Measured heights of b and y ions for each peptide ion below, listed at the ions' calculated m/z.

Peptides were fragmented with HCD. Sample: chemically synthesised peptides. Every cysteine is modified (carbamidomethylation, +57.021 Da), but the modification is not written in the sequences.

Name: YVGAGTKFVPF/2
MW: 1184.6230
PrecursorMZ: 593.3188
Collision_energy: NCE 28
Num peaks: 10
263.139 999 y2
320.160 70 b3
362.207 10 y3
391.198 20 b4
677.362 10 b7
795.440 30 y7
824.430 50 b8
866.477 10 y8
923.499 470 y9
1022.567 10 y10

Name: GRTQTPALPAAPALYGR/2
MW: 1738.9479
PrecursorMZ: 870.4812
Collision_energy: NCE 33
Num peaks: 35
175.119 260 y1
214.130 170 b2
232.140 100 y2
315.178 80 b3
395.204 80 y3
443.236 60 b4
458.256 20 y9 2+
461.759 20 b9 2+
497.277 60 b10 2+
508.288 20 y4
532.796 120 b11 2+
544.284 190 b5
579.325 20 y5
581.322 60 b12 2+
616.841 70 b13 2+
673.383 20 b14 2+
676.378 250 y6
712.374 80 b7
747.415 100 y7
818.452 60 y8
825.458 500 b8
841.970 20 y16 2+
915.505 999 y9
993.548 100 b10
1028.589 130 y10
1064.585 400 b11
1099.626 50 y11
1196.679 859 y12
1232.675 100 b13
1297.726 140 y13
1345.759 130 b14
1425.785 60 y14
1508.822 20 b15
1526.833 170 y15
1565.844 70 b16

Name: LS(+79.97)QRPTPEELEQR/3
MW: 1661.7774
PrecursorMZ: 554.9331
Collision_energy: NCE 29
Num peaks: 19
175.119 190 y1
273.156 70 y4 2+
281.090 100 b2
303.178 589 y2
382.179 220 b6 2+
432.220 639 y3
450.725 999 y7 2+
495.226 60 b8 2+
545.304 749 y4
565.249 70 b4
627.826 120 y10 2+
674.347 789 y5
691.855 390 y11 2+
763.350 120 b6
775.354 290 y12 2+
803.389 430 y6
860.403 340 b7
900.442 979 y7
1098.543 140 y9